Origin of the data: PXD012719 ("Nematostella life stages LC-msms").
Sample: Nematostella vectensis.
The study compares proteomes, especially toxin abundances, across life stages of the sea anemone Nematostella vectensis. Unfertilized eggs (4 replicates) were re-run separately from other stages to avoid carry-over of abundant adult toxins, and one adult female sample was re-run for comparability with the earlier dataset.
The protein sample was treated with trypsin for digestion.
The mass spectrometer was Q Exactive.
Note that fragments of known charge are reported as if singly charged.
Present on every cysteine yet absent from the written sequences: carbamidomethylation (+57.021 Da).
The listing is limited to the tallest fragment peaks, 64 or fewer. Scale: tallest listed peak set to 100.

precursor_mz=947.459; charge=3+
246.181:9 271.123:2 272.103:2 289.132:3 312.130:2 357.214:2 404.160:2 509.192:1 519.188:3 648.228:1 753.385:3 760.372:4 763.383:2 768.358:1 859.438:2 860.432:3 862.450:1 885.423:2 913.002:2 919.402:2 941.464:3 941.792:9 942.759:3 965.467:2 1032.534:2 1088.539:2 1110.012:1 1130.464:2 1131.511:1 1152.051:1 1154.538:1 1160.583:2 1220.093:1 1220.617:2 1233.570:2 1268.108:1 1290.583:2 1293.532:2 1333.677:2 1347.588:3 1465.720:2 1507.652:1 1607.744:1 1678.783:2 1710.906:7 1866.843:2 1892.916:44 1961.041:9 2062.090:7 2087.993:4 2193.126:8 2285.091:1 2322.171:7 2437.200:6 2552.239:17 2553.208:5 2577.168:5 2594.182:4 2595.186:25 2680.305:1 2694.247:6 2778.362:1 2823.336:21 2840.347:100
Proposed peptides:
#1 CKDDEMTHLYTLIVRPDNTYEVK	near certain, 99%
Modified residues: only the fixed ones; Theoretical neutral mass: 2839.3521 Da; Intensity explained: 68%; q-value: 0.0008; From protein: Calreticulin (NEMVEDRAFT_v1g61368, A7RK57); Protein's organism: Nematostella vectensis; Order not shown by the fragments: T11-L12, V14-R15, P16-D17, N18-T19
Labelled peaks: 246.181 (y2); 271.123 (b2-H2O); 272.103 (b2-NH3); 289.132 (b2); 357.214 (y3-H2O); 404.160 (b3); 509.192 (b8²⁺); 519.188 (b4); 648.228 (b5); 753.385 (y6); 941.464 (precursor-H2O³⁺); 941.792 (precursor-NH3³⁺); 965.467 (y8); 1088.539 (y18-NH3²⁺); 1130.464 (b9); 1152.051 (b19²⁺); 1220.617 (y10); 1233.570 (b20²⁺); 1268.108 (y21-NH3²⁺); 1293.532 (b10); 1507.652 (b12); 1710.906 (y14); 1961.041 (y16); 2062.090 (y17); 2087.993 (b17); 2193.126 (y18); 2285.091 (b19-H2O); 2322.171 (y19); 2437.200 (y20); 2552.239 (y21); 2577.168 (b21-H2O); 2595.186 (b21); 2680.305 (y22); 2694.247 (b22); 2840.347 (precursor)